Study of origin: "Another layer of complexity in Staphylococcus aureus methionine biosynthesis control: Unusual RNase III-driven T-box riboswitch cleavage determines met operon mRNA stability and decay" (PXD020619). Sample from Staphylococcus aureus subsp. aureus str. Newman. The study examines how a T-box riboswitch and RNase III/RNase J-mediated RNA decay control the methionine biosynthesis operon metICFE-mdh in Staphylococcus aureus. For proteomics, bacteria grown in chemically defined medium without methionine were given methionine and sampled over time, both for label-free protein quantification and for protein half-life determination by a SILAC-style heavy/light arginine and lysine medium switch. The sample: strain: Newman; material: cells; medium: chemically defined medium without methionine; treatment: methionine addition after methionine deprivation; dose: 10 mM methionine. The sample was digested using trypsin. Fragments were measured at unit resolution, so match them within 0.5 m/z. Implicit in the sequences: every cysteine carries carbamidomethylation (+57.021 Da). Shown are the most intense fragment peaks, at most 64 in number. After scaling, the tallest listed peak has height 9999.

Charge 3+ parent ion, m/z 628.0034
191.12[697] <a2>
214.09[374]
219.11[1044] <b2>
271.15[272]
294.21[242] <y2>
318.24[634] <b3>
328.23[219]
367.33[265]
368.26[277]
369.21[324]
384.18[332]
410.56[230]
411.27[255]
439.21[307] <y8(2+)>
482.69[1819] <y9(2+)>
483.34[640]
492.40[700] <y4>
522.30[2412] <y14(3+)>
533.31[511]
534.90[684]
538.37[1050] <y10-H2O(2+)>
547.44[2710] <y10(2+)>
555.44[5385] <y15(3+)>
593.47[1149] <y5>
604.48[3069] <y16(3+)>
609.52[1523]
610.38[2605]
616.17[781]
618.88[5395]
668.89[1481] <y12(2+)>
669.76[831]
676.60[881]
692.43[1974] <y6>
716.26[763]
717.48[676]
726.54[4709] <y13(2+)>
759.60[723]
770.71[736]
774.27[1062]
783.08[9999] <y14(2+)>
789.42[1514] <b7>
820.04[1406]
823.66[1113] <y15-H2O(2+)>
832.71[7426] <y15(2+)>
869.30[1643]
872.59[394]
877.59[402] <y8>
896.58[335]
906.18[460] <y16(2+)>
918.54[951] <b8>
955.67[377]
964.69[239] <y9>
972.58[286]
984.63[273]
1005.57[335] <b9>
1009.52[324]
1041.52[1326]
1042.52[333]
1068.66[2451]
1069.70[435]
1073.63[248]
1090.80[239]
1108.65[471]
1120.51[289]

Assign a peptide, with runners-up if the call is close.
1. AFVIDKDESGKVTPTFK | secure

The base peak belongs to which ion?
The m/z 783.08 peak is y14(2+), meaning the last 14 residues (IDKDESGKVTPTFK), charge 2+.

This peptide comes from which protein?
Zinc-containing alcohol dehydrogenase superfamily protein (NWMN_2272, A0A0H3KA68), residues 7 to 23.

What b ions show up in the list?
b2, b3, b7, b8 and b9.

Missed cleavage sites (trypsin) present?
The enzyme failed to cut after K6 and K11, giving a count of 2.